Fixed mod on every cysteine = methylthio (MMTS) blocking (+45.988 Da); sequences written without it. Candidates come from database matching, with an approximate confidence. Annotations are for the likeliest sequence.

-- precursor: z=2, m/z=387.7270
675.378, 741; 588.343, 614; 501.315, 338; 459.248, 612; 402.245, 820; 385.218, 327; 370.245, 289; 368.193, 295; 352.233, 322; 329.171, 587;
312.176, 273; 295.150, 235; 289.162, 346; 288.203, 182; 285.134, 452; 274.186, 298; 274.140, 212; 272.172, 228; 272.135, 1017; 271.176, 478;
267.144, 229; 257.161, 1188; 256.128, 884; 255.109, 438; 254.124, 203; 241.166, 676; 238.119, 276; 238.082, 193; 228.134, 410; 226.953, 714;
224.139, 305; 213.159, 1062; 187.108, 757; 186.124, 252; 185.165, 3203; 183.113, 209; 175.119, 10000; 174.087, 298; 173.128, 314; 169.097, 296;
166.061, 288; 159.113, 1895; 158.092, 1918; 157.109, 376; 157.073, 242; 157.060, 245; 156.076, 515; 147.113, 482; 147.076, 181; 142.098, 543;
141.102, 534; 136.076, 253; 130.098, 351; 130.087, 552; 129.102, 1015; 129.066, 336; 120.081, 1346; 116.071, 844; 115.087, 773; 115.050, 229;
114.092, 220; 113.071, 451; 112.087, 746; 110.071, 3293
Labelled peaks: 112.087 imm. R-NH3, 157.109 y1-H2O, 158.092 y1-NH3, 159.113 a2, 169.097 b2-H2O, 175.119 y1, 185.165 internal VL-CO, 187.108 b2, 213.159 internal VL, 228.134 internal LN, 256.128 b3-H2O, 272.135 y2-NH3, 274.140 b3, 289.162 y2, 385.218 y3-NH3, 402.245 y3, 501.315 y4, 588.343 y5, 675.378 y6
Putative IDs:
1. VSSVLNR	99%
Modifications: none | Monoisotopic mass: 773.4396 Da | Matched intensity: 54% | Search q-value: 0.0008 | Source protein: Nuclear receptor 2C2-associated protein (NR2C2AP, Q86WQ0) | Protein positions: 14-20 | Protein's organism: Homo sapiens | Stretches of unproven order: none

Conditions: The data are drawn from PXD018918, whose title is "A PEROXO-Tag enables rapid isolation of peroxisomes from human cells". The analysed material came from Homo sapiens. Experimental condition: strain: HEK293T; material: whole-cell lysate; extract: none (whole-cell digest); pool: Control-PEROXO and HA-PEROXO cells combined, high pH fractionated. Protease used: trypsin. For these measurements the instrument was Q Exactive HF-X.